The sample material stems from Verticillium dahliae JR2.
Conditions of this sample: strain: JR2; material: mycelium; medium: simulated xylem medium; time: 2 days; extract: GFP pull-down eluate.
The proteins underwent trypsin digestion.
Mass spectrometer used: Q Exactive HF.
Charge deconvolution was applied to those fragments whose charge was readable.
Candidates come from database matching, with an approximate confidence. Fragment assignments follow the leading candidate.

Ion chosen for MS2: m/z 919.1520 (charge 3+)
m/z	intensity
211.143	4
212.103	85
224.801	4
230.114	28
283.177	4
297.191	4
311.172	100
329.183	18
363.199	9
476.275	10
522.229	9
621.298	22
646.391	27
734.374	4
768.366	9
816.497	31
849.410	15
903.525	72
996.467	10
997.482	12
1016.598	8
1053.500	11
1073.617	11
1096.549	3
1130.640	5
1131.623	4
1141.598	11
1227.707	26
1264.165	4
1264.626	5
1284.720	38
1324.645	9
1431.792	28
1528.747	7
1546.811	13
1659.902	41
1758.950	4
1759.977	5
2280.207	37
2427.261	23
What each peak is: y3 +TSR (363.199), y4 +L (476.275), y6 +GI (646.391), y8 +GL (816.497), y9 +S (903.525), y10 +I (1016.598), y11 +G (1073.617), y12 +G (1130.640), y13 +P (1227.707), y14 +G (1284.720), y15 +F (1431.792), y16 +D (1546.811), y17 +L (1659.902), y18 +V (1758.950), y24 (2427.261), b2 +[+57.0215]-AT (230.114), b3 +V (329.183), b9 (997.482), b10 +V (1096.549), b12 +LD (1324.645), b14 +FG (1528.747), b23 (2280.207), b2-H2O (212.103), b3-H2O (311.172), internal PDATH (522.229), internal PDATHV (621.298)
Proposed sequence: [+57.0215]-ATVFPDATHVLDFGPGGISGLGILTSR (medium)